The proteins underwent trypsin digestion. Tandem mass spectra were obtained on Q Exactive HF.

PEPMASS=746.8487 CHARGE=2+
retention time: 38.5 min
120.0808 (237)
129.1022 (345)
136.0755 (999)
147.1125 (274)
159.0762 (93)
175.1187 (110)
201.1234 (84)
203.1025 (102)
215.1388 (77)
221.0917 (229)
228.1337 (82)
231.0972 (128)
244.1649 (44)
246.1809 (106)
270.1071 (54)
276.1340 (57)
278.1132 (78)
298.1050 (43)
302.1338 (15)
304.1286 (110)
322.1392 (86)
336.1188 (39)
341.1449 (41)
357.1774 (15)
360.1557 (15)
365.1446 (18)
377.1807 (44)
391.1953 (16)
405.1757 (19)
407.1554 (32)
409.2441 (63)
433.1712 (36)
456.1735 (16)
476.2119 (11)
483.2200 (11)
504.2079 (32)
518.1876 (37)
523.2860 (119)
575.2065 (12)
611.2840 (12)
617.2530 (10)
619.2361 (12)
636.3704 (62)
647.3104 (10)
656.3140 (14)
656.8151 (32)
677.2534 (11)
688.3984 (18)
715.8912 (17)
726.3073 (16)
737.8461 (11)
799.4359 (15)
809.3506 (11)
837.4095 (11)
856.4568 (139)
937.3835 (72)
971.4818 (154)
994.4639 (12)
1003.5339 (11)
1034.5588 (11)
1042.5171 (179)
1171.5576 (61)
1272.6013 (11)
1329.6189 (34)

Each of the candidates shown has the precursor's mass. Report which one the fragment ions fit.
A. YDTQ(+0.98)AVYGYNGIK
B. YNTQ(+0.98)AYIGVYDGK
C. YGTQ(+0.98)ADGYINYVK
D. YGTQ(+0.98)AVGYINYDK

Selected: C, YGTQ(+0.98)ADGYINYVK.

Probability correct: 99%
Matched peaks: 129.1022: y1-H2O, 136.0755: immonium Y, 147.1125: y1, 159.0762: internal GT, 203.1025: internal TQ(+0.98)-CO, 221.0917: b2, 228.1337: internal IN, 231.0972: internal TQ(+0.98), 246.1809: y2, 278.1132: internal NY, 302.1338: internal TQ(+0.98)A, 304.1286: b3-H2O, 322.1392: b3, 336.1188: internal DGY, 377.1807: internal NYV, 391.1953: internal YIN, 407.1554: internal ADGY, 409.2441: y3, 433.1712: b4-H2O, 504.2079: b5-H2O, 523.2860: y4, 619.2361: b6-H2O, 636.3704: y5, 656.3140: y12-H2O^2, 737.8461: parent-H2O^2, 799.4359: y6, 856.4568: y7, 971.4818: y8, 1042.5171: y9, 1171.5576: y10, 1272.6013: y11, 1329.6189: y12